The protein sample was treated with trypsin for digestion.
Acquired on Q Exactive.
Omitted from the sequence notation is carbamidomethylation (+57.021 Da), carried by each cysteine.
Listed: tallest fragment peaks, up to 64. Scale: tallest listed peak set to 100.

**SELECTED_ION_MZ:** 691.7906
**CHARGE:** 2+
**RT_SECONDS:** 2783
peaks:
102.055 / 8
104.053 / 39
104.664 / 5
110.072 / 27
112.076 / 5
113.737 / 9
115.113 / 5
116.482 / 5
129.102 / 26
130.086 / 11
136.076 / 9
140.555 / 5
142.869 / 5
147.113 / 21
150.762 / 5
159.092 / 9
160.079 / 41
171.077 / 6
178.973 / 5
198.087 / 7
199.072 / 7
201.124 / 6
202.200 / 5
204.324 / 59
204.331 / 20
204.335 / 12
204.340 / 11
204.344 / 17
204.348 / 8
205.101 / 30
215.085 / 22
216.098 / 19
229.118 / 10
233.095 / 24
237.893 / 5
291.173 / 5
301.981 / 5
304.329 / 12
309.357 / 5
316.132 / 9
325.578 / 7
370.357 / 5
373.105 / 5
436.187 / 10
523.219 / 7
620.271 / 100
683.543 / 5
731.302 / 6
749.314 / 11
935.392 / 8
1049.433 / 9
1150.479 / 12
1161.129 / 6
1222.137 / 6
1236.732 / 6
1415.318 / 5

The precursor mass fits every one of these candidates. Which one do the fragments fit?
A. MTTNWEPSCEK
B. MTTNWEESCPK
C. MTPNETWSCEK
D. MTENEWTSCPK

Option A, MTTNWEPSCEK.

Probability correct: 99%
Peak identities: 147.113 y1, 436.187 y3, 523.219 y4, 620.271 y5, 749.314 y6, 935.392 y7, 1049.433 y8, 1150.479 y9, 233.095 b2, 129.102 y1-H2O, 130.086 y1-NH3, 731.302 y6-H2O, 215.085 b2-H2O, 316.132 b3-H2O, 205.101 a2, 198.087 int TN-H2O, 216.098 int TN, 102.055 imm. E, 104.053 imm. M, 159.092 imm. W